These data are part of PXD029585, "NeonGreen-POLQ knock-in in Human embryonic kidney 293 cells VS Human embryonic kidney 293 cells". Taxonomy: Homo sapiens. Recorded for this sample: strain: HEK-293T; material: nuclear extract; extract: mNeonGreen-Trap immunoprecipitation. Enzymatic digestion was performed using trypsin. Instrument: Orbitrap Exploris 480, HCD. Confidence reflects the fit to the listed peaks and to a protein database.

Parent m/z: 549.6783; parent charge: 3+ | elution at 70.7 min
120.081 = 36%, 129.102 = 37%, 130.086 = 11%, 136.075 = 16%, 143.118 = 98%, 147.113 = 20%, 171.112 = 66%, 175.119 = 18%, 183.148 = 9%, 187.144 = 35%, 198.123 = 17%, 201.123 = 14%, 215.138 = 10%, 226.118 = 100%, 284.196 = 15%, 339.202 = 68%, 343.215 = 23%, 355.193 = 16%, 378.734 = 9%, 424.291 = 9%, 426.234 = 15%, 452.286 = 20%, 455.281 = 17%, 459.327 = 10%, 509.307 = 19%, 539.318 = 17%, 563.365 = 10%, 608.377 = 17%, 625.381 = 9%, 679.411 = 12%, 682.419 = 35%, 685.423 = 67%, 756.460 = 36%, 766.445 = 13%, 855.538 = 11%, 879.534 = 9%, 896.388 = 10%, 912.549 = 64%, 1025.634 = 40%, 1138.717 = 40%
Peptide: GLIPQLIGVAPEKAIK (0.50); alternatively GLLPQLLGVAPEKAIK (0.50)
Mass alone cannot separate the I and L versions.
Marked peaks under the best match: 147.113 [y1], 459.327 [y4], 685.423 [y6], 343.215 [y6(2+)], 756.460 [y7], 378.734 [y7(2+)], 912.549 [y9], 1025.634 [y10], 1138.717 [y11], 682.419 [y13(2+)], 455.281 [y13(3+)], 171.112 [b2], 284.196 [b3], 509.307 [b5], 129.102 [y1-H2O], 130.086 [y1-NH3], 625.381 [y12-NH3(2+)], 143.118 [a2], 198.123 [int(PQ-CO)], 226.118 [int(PQ)], 339.202 [int(IPQ)], 426.234 [int(APEK)], 452.286 [int(LIPQ)], 539.318 [int(PEKAI)], 608.377 [int(PQLIGV)]